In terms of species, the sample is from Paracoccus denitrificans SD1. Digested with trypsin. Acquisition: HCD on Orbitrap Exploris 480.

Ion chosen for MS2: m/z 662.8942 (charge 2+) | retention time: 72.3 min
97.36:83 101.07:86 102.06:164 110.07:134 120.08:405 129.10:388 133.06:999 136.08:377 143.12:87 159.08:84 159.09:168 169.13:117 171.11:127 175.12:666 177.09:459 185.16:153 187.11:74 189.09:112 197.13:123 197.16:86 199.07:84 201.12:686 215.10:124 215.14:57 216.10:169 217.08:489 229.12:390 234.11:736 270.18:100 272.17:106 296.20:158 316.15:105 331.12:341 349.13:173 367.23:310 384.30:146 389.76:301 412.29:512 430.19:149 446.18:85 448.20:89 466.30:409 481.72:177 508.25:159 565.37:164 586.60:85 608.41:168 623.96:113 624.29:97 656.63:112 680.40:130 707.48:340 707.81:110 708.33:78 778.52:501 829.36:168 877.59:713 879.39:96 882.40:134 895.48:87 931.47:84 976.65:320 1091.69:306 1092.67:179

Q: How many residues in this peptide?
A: 13 residues in total.

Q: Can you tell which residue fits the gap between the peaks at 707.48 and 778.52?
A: The peaks are 71.04 apart, matching alanine (A) with residue mass 71.04.

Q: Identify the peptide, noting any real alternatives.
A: KLGIPVVAVVDTN - confident, 99%

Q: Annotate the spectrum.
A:
133.06,y1+
143.12,internal LG-CO
169.13,internal PV-CO
171.11,internal LG
187.11,internal VD-CO
197.13,internal PV
215.10,internal VD
216.10,y2-H2O+
217.08,y2-NH3+
234.11,y2+
270.18,internal VVA
296.20,b6-NH3++
316.15,internal VDT
331.12,y3-H2O+
349.13,y3+
367.23,internal GIPV
384.30,a4+
389.76,b8++
412.29,b4+
430.19,y4-H2O+
448.20,y4+
466.30,internal PVVAV
565.37,internal PVVAVV
608.41,b6+
707.48,b7+
778.52,b8+
877.59,b9+
895.48,y9-H2O+
976.65,b10+
1091.69,b11+

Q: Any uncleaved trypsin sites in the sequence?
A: 1 skipped, after K1.

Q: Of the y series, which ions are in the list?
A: y1, y2, y3 and y4.

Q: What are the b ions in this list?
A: b4, b6, b7, b8, b9, b10 and b11.